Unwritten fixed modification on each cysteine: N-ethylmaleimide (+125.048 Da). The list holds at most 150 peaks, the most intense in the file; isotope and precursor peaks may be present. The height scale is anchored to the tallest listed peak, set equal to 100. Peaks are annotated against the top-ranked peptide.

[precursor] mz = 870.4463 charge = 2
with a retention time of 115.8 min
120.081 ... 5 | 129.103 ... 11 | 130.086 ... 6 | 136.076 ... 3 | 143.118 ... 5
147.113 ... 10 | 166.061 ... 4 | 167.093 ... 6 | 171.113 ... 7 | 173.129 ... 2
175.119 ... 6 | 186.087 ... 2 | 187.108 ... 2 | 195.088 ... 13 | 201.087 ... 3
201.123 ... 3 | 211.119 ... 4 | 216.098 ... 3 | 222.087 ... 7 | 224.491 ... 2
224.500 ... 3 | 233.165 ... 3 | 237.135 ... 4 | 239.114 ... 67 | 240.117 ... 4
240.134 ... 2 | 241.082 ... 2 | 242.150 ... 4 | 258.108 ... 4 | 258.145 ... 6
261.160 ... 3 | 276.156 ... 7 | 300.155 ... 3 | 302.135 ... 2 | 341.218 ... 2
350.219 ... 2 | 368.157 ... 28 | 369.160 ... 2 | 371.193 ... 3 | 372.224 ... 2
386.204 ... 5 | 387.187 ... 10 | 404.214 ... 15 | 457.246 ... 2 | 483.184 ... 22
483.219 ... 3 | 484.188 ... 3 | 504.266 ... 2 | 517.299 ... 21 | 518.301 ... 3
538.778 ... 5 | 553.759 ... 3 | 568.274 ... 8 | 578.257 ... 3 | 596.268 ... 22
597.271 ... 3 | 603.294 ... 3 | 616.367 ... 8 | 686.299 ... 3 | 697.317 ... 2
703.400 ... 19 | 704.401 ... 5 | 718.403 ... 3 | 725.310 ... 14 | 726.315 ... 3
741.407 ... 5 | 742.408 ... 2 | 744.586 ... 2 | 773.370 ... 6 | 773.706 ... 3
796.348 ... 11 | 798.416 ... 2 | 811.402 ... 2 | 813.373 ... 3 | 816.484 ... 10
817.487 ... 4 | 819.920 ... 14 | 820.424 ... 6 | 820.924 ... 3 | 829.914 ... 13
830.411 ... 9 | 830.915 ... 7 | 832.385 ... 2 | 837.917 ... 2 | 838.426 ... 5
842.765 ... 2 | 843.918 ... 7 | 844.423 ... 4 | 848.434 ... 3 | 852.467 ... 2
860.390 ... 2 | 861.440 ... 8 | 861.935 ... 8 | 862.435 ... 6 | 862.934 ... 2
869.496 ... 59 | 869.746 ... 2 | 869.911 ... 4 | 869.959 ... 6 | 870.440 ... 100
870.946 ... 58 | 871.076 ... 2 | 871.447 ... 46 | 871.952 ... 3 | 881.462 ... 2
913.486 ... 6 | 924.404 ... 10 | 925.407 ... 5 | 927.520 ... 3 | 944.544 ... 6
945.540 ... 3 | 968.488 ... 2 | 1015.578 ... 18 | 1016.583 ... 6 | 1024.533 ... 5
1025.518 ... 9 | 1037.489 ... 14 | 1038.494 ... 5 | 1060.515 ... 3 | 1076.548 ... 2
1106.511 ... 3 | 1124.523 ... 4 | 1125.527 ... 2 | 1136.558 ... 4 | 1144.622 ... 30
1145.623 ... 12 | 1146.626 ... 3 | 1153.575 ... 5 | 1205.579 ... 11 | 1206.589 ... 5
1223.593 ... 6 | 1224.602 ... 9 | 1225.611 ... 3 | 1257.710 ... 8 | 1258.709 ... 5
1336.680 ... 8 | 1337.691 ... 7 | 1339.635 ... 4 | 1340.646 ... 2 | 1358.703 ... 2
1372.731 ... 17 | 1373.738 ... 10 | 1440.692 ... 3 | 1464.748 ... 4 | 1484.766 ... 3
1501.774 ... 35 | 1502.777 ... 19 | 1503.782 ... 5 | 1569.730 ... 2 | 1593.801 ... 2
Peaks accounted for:
147.113	y1+ +K
276.156	y2+ +E
404.214	y3+ +Q
517.299	y4+ +I
616.367	y5+ +V
703.400	y6+ +S
816.484	y7+ +I
944.544	y8+ +Q
1015.578	y9+ +A
1144.622	y10+ +E
1257.710	y11+ +I
1372.731	y12+ +D
1501.774	y13+ +E
819.920	y14++ +H
239.114	b2+ +TH
368.157	b3+ +E
483.184	b4+ +D
596.268	b5+ +I
725.310	b6+ +E
796.348	b7+ +A
924.404	b8+ +Q
1037.489	b9+ +I
1124.523	b10+ +S
1223.593	b11+ +V
1336.680	b12+ +I
129.103	y1-H2O+
130.086	y1-NH3+
258.145	y2-H2O+
386.204	y3-H2O+
387.187	y3-NH3+
927.520	y8-NH3+
811.402	y14-NH3++
578.257	b5-H2O+
1106.511	b10-H2O+
553.759	b10-H2O++
1205.579	b11-H2O+
603.294	b11-H2O++
211.119	a2+
568.274	a5+
697.317	a6+
861.440	precursor-H2O++
870.440	precursor++
173.129	internal IS-CO
187.108	internal SV
201.087	internal EA
201.123	internal IS
242.150	internal QI
258.108	internal QE
341.218	internal VIQ
371.193	internal IQE
240.117	b2+ isotope
369.160	b3+ isotope
484.188	b4+ isotope
518.301	y4+ isotope
597.271	b5+ isotope
704.401	y6+ isotope
726.315	b6+ isotope
817.487	y7+ isotope
820.424	y14++ isotope
820.924	y14++ 2nd isotope
861.935	precursor-H2O++ isotope
862.435	precursor-H2O++ 2nd isotope
862.934	precursor-H2O++ 3rd isotope
870.946	precursor++ isotope
871.447	precursor++ 2nd isotope
871.952	precursor++ 3rd isotope
925.407	b8+ isotope
945.540	y8+ isotope
1016.583	y9+ isotope
1038.494	b9+ isotope
1125.527	b10+ isotope
1145.623	y10+ isotope
1146.626	y10+ 2nd isotope
1206.589	b11-H2O+ isotope
1258.709	y11+ isotope
1337.691	b12+ isotope
1373.738	y12+ isotope
1502.777	y13+ isotope
1503.782	y13+ 2nd isotope
Hits:
- THEDIEAQISVIQEK: 99%
Elemental formula: C74H122N20O28
Precursor error: +2.5 ppm
Explained intensity: 72%
Bond coverage: 14 of 14
Protein: Splicing factor 3B subunit 1 (Sf3b1, Q9VPR5)
Residues: 7-21
Organism: Drosophila melanogaster
Measured neutral mass: 1738.878 Da
Order taken from the database: none

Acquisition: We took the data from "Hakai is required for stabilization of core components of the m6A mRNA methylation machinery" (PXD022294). Source organism: Drosophila melanogaster. Conditions of this sample: strain: S2R+; material: cells; genotype: control knockdown (lacZ dsRNA). Proteolysis: trypsin. MS instrument: Q Exactive Plus | fragmentation: HCD.